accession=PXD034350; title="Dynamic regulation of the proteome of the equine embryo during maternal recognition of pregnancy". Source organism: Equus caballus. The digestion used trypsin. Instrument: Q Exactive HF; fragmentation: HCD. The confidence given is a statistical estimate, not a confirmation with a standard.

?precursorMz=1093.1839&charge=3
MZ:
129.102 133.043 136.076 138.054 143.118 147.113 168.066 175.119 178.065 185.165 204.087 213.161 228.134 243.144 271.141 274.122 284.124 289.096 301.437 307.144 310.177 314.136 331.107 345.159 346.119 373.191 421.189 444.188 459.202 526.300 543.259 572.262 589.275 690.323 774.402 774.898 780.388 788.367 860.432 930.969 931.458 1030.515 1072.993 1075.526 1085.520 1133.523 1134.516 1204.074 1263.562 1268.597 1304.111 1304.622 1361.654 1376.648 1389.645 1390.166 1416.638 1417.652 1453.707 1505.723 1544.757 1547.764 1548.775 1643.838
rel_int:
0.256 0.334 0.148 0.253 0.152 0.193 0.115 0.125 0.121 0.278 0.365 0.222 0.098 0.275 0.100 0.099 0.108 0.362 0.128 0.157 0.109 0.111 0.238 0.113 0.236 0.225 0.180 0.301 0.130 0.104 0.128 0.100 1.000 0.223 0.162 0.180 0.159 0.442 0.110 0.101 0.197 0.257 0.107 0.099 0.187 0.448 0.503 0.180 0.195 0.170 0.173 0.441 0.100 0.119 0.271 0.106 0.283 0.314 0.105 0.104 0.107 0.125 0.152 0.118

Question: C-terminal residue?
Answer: Lysine (K)

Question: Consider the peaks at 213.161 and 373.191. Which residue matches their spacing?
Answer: The distance between the peaks is 160.030, which fits the residue mass of cysteine (C) with carbamidomethylation, 160.031.

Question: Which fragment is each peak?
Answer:
y1 +K 147.113
y2 +C[Carbamidomethyl] 307.144
y3 +N 421.189
y5 +PA 589.275
y6 +T 690.323
y8 +GL 860.432
y10 +NC[Carbamidomethyl] 1134.516
y11 +E 1263.562
y12 +L 1376.648
y21++ 1204.074
y22++ +E 1268.597
y23++ +A 1304.111
b2 +VL 213.161
b3 +C[Carbamidomethyl] 373.191
y1-H2O 129.102
a2 185.165
C[Carbamidomethyl]QG internal 346.119
LC[Carbamidomethyl]QG internal 459.202
imm. C(cam) 133.043
y23++ M+1 1304.622

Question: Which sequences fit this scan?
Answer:
1. VLC[Carbamidomethyl]QGLAESAC[Carbamidomethyl]QLETLKLENC[Carbamidomethyl]GLTPANC[Carbamidomethyl]K [good, 90%]